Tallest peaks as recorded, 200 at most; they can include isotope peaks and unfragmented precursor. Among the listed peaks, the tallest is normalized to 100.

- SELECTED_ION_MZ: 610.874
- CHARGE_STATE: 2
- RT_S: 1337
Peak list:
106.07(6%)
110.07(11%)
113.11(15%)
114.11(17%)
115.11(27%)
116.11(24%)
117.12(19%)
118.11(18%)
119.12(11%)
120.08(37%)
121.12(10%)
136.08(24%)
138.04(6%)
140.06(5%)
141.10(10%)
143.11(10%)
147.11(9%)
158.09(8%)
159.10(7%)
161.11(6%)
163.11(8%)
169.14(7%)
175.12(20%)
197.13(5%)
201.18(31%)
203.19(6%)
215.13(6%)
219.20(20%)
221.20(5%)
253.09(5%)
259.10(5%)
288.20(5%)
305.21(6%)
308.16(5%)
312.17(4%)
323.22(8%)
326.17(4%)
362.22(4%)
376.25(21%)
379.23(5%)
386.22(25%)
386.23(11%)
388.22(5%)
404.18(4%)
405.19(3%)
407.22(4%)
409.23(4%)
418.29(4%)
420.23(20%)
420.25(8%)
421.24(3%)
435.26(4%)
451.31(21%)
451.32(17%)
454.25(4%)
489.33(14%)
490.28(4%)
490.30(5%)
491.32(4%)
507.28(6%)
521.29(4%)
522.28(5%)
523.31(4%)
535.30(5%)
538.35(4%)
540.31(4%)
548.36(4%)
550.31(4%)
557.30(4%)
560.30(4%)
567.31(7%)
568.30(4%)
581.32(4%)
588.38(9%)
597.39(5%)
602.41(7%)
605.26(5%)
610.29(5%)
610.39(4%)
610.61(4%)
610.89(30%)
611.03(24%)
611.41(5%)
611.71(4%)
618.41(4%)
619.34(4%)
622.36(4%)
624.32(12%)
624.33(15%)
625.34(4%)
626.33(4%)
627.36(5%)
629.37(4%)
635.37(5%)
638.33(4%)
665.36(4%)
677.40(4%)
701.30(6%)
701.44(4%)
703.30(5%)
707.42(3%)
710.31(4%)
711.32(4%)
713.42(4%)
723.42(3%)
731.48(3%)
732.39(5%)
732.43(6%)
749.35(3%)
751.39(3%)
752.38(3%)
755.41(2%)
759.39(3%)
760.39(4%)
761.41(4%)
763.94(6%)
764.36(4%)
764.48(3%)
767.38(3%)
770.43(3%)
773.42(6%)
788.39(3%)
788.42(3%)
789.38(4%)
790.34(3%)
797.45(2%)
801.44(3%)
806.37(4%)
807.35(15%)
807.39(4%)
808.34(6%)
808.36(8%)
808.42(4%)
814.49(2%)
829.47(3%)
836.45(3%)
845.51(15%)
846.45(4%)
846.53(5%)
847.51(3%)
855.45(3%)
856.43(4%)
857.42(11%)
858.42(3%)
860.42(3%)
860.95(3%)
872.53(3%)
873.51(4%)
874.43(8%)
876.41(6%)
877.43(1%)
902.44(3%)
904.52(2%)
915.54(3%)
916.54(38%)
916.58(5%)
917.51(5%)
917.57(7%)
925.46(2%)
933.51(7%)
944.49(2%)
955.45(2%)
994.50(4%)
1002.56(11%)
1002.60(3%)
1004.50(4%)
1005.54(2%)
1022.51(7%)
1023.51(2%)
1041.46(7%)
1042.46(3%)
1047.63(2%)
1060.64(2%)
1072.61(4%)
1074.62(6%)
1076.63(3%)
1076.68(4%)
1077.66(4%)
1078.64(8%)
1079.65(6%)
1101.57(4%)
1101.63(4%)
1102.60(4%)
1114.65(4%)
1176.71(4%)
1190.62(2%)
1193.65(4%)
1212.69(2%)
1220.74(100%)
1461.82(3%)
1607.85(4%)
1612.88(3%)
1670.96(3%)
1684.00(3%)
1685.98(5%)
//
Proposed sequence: (itraq8)-AILETTLR
Probability correct: 90%
Modifications: an iTRAQ 8-plex tag on the N-terminus
Elemental formula: C47[13C]7H97N14[15N]O16
Calculated monoisotopic mass: 1219.7443 Da
Explained intensity: 16%
Observed mass: 1219.733 Da
Peak identities: 113.11 -> reporter | 114.11 -> reporter | 115.11 -> reporter | 116.11 -> reporter | 117.12 -> reporter | 118.11 -> reporter | 119.12 -> reporter | 158.09 -> y1-NH3 | 175.12 -> y1 | 288.20 -> y2 | 376.25 -> b1 | 489.33 -> b2 | 490.30 -> y4 | 619.34 -> y5 | 732.43 -> y6 | 845.51 -> y7 | 915.54 -> b6-H2O

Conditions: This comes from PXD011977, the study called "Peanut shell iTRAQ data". Sample source (organism): Arachis hypogaea. Recorded for this sample: run type: fraction series; material: shell; extract: high-pH reversed-phase peptide fraction; itraq channels: mixed treatment conditions. The peptides result from digestion with trypsin. Mass spectrometer: TripleTOF 5600.